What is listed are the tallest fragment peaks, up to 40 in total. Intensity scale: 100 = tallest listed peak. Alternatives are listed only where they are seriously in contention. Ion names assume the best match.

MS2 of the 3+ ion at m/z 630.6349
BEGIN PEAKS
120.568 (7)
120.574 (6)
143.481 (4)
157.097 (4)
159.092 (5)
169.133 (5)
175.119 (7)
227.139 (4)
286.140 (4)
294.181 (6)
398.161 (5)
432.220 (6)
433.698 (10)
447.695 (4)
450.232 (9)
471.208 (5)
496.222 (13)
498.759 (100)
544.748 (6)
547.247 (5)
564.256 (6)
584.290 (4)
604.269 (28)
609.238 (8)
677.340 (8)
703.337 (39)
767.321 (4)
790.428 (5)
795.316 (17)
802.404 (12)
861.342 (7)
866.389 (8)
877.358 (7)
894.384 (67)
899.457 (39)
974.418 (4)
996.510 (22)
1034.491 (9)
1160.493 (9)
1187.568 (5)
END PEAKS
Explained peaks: 498.759 [y9²⁺]; 894.384 [b7]; 899.457 [y8]; 703.337 [y6]; 604.269 [y5]; 996.510 [y9]; 795.316 [b6]; 496.222 [b8²⁺]; 802.404 [y7]; 450.232 [y8²⁺]; 866.389 [a7]; 609.238 [b5]; 175.119 [y1]; 877.358 [b7-NH3]; 432.220 [y3]; 294.181 [VPP internal]; 544.748 [b9²⁺]; 1187.568 [b10]; 398.161 [b6²⁺]; 547.247 [y4]; 159.092 [immonium W]; 974.418 [b8-NH3]; 767.321 [a6]; 447.695 [b7²⁺]; 157.097 [VG internal]
Call: NDNAH(+57.02)WVPPVVGDQER
Estimated probability: 0.35
Lower-ranked matches: (+57.02)-NDNAHWVPPVVGDQER (0.25); ND(+57.02)NAHWVPPVVGDQER (0.15)
These differ only in where the modification sits.
Neutral mass: 1888.883 Da

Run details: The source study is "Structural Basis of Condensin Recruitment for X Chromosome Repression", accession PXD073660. The sample was sourced from Caenorhabditis elegans. Experimental condition: treatment: BS3 cross-linking; dose: 0.5 mM BS3; extract: in-gel trypsin digest of cross-linked bands. enzyme=trypsin. Spectra from Orbitrap Ascend.